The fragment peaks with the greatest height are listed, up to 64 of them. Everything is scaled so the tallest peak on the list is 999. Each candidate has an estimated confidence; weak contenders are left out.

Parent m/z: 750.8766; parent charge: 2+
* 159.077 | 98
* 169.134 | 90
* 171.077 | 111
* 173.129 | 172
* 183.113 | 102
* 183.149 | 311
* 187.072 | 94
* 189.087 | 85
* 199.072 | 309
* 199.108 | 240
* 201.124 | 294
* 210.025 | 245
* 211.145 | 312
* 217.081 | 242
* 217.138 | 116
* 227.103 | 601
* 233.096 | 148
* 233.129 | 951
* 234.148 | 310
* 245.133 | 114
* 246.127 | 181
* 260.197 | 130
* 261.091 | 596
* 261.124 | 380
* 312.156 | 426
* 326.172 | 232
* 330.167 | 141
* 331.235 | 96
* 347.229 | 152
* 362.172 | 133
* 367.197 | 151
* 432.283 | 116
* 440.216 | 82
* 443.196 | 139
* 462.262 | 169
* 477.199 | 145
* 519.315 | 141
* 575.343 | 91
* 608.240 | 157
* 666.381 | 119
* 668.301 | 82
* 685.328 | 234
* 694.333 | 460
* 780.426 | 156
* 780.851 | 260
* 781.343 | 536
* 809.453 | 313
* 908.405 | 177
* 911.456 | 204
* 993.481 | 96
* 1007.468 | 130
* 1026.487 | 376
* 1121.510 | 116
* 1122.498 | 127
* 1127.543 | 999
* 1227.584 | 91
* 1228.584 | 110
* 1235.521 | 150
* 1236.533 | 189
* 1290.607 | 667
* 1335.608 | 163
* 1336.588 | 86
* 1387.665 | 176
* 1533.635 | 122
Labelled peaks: 260.20 y(2); 331.24 y(3); 432.28 y(4); 519.32 y(5); 666.38 y(6); 780.43 y(7); 1026.49 y(9); 1127.54 y(10); 1290.61 y(11); 1387.67 y(12); 694.33 y(12)^2+; 211.15 b(2); 685.33 y(12)-18^2+; 183.15 a(2); 362.17 int(PYT); 477.20 int(PYTD); 608.24 int(PYTDM)
Peptide: IPYTDMNFSTAIK, probability 99%
Modifications: none
Elemental formula: C68H105N15O21S
Monoisotopic mass: 1499.7330 Da
Error: +3.7 ppm
Backbone bonds with an ion: 10 of 12

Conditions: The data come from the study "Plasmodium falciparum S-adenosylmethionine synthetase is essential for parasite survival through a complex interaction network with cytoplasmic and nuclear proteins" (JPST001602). Recorded for this sample: organism: Plasmodium falciparum; strain: NF54; extract: streptavidin pull-down of biotinylated proteins; method: nanoLC-MS/MS Orbitrap Exploris 480 DDA positive mode. Cleavage enzyme: trypsin. Fragmented by HCD.